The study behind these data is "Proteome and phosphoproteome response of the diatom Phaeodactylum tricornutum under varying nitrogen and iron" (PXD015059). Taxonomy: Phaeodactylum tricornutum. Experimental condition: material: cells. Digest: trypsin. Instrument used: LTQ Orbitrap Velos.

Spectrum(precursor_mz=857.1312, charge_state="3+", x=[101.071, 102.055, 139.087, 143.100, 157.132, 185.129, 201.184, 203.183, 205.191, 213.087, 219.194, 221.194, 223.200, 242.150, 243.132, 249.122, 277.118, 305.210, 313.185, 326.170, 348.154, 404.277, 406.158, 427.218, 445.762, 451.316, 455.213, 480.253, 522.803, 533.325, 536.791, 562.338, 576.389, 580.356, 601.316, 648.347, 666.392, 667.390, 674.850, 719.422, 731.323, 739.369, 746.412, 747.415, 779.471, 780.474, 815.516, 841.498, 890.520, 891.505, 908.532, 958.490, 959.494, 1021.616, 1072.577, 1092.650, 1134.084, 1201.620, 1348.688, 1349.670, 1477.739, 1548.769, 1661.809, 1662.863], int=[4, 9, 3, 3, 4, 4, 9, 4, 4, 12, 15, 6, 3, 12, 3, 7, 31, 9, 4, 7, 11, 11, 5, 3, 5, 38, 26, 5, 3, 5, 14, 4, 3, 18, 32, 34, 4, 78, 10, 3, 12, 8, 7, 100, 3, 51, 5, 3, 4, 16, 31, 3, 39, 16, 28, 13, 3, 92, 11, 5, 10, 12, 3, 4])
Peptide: [iTRAQ8plex]-VEDVPDLEFEALQLSEK[iTRAQ8plex]
Confidence in the match: 99%
Other possibilities: n/a
Precursor error: -2.6 ppm | Cleavages seen: 15 of 16 | Protein: Arginase (PTTT1_LOCUS21982, A0A8J9S5Z0) | Residues: 33-49 | Neutral mass: 2568.372 Da | Residues whose order the peaks leave open: P5-D6
Identified fragments:
immonium Q: 101.07
immonium E: 102.06
int(AL-CO): 157.13
int(AL): 185.13
int(PD): 213.09
int(LQ): 242.15
int(LE): 243.13
int(EF-CO): 249.12
int(EF): 277.12
intact tag: 305.21
int(ALQ): 313.19
int(PDL): 326.17
int(FEA): 348.15
b_1: 404.28
int(EFE): 406.16
y_5-H2O²⁺: 445.76
y_1: 451.32
int(PDLE): 455.21
b_2: 533.33
y_2: 580.36
b_3: 648.35
y_3: 667.39
a_4: 719.42
int(PDLEFE): 731.32
b_4: 747.42
y_4: 780.47
y_5-H2O: 890.52
y_5-NH3: 891.51
y_5: 908.53
b_6: 959.49
y_6: 1021.62
b_7: 1072.58
y_7: 1092.65
b_8: 1201.62
b_9: 1348.69
b_10: 1477.74
b_11: 1548.77